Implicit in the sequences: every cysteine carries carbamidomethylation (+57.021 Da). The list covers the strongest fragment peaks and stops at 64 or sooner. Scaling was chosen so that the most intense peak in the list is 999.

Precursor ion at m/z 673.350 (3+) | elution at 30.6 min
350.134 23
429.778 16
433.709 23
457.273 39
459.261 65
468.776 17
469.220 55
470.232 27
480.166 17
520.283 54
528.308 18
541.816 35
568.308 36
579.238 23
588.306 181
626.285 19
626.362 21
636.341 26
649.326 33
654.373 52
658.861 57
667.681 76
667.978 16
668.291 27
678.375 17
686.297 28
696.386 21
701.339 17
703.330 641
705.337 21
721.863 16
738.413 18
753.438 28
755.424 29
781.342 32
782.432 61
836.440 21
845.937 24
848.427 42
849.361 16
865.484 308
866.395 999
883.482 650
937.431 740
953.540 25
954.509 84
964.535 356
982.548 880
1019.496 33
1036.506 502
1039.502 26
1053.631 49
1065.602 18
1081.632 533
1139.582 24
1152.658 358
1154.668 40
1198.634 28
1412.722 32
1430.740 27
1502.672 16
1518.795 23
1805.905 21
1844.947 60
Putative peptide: AGSLKPLDTVVAYDEGNLR - secure, 99%
Elemental formula: C88H144N24O30; Calculated monoisotopic mass: 2017.0480 Da; Explained intensity: 84%; Protein: NAD(P)-binding protein (PDIGIT_LOCUS2719, A0A9W4XR56); Protein's organism: Periconia digitata; Neutral mass: 2017.028 Da; Termini: one end was not made by the enzyme; Stretches of unproven order: A1-K5, P6-D8, G16-R19
Assignments:
866.395 → y7
982.548 → b10
937.431 → y8
883.482 → b9
703.330 → y6
1081.632 → b11
1036.506 → y9
1152.658 → b12
964.535 → b10-H2O
865.484 → b9-H2O
588.306 → y5
667.681 → prec-NH3 3+
459.261 → y4
782.432 → b8
469.220 → y8 2+
457.273 → b5
1412.722 → b14-H2O
686.297 → y6-NH3
1430.740 → b14
350.134 → int AYD
836.440 → y15-H2O 2+
849.361 → y7-NH3

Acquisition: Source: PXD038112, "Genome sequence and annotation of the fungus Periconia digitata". The specimen is from Periconia digitata. The protease here was trypsin. The experiment used timsTOF Pro as its mass spectrometer.